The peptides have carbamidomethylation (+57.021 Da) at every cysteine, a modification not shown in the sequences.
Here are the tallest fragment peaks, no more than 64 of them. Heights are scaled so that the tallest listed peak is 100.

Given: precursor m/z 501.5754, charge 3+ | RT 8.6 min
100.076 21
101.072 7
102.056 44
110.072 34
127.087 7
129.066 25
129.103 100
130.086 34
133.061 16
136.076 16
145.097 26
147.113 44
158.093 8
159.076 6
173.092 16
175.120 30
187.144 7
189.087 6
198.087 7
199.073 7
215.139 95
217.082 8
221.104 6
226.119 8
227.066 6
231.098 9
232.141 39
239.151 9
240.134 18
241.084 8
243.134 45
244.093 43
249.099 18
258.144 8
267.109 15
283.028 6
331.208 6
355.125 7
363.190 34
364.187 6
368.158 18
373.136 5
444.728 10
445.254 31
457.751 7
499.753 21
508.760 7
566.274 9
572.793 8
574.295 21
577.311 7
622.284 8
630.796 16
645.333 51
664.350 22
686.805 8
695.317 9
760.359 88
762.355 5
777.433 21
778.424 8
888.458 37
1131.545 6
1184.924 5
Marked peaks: [(175.120, "y1 +R"), (232.141, "y2 +G"), (331.208, "y3 +V"), (445.254, "y4 +N"), (574.295, "y5 +E"), (645.333, "y6 +A"), (760.359, "y7 +D"), (888.458, "y8 +K"), (444.728, "y8++"), (508.760, "y9++ +Q"), (1131.545, "y10 +N(+0.98)"), (566.274, "y10++"), (630.796, "y11++ +E"), (695.317, "y12++ +E"), (243.134, "b2 +IE"), (158.093, "y1-NH3"), (499.753, "y9-H2O++"), (622.284, "y11-NH3++"), (686.805, "y12-NH3++"), (215.139, "a2"), (244.093, "int N(+0.98)Q"), (355.125, "int EN(+0.98)Q-H2O"), (373.136, "int EN(+0.98)Q"), (101.072, "Imm-Q"), (102.056, "Imm-E")]
Candidates, best first:
- IEEN(+0.98)QKDAENVGR [95%]
- IEENQ(+0.98)KDAENVGR [5%]
These differ only in where the modification sits.
Chemical formula: C60H99N19O26; Theoretical neutral mass: 1501.7009 Da; Source protein: Calcium-dependent secretion activator 1 (CADPS, Q9ULU8); Location: 859-871; Observed mass: 1501.704 Da

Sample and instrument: The biological source of the sample is Homo sapiens. Sample conditions: run type: fraction series; material: post-mortem brain tissue; clinical group: dementia; fraction: ERLIC fraction 15. Protease for the digest: trypsin. Fragmented by HCD.